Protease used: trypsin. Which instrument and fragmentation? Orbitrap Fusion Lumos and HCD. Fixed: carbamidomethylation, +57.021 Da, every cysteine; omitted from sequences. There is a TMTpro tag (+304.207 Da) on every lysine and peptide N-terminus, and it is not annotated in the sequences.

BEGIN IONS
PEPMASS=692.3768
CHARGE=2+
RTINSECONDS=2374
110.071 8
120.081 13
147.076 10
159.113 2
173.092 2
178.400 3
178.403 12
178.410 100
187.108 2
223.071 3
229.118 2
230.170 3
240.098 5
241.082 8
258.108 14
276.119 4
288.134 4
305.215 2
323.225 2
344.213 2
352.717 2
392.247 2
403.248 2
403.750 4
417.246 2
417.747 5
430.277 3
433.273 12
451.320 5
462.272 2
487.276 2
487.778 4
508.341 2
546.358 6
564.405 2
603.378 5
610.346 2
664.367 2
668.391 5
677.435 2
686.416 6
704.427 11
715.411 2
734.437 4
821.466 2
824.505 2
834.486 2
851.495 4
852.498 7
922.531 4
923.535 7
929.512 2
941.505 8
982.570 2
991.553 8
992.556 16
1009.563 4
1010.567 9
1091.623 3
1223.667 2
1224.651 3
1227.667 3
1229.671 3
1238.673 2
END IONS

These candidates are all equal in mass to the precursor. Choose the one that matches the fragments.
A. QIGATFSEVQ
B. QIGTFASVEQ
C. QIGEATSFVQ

Option B: QIGTFASVEQ.

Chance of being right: 99%
Explained peaks: y2-H2O+ (258.108) | imm F (120.081) | b1+ (433.273) | b4+ (704.427) | y1+ (147.076) | b7-H2O+ (991.553) | b2+ (546.358) | b4-H2O+ (686.416) | b3+ (603.378) | b7+ (1009.563) | b6+ (922.531) | b5+ (851.495) | y2+ (276.119) | intact tag (305.215)